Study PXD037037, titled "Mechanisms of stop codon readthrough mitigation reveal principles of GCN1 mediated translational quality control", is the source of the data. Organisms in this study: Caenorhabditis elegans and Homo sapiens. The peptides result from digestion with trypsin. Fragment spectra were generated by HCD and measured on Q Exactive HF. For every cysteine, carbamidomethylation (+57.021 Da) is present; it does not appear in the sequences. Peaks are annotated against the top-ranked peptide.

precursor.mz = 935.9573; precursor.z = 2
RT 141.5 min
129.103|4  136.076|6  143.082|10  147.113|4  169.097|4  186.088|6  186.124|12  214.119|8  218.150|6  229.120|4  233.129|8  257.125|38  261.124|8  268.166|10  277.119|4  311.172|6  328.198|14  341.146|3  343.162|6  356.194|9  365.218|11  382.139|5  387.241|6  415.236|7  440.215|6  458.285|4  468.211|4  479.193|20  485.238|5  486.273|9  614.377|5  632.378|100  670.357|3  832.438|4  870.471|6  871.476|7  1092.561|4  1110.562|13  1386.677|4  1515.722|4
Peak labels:
129.103: y1-H2O
136.076: Y immonium
143.082: b2
147.113: y1
186.088: internal AN
186.124: internal NV-CO
214.119: internal NV
218.150: y2
229.120: internal VE
233.129: internal PY-CO
257.125: b3
261.124: internal PY
268.166: internal PGL
277.119: internal EF
328.198: a4
343.162: internal NVE
356.194: b4
365.218: y3
382.139: internal YW(+31.99)
415.236: internal PGLF
468.211: b5-NH3
479.193: internal PYW(+31.99)
485.238: b5
486.273: internal PGLFA
632.378: y6
1110.562: y9
1386.677: y11
1515.722: y12
Call: AANVEFEPYW(+31.99)PGLFAK (high, 90%)
Mods: dioxidation on W10
Explained intensity: 86%
Bond coverage: 9 of 15
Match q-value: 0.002
Protein: Large ribosomal subunit protein P1 (rplp-1, P91913)
Location: 34-49
Protein's organism: Caenorhabditis elegans
Neutral mass: 1869.900 Da
Stretches of unproven order: F6-E7, P8-W10, P11-L13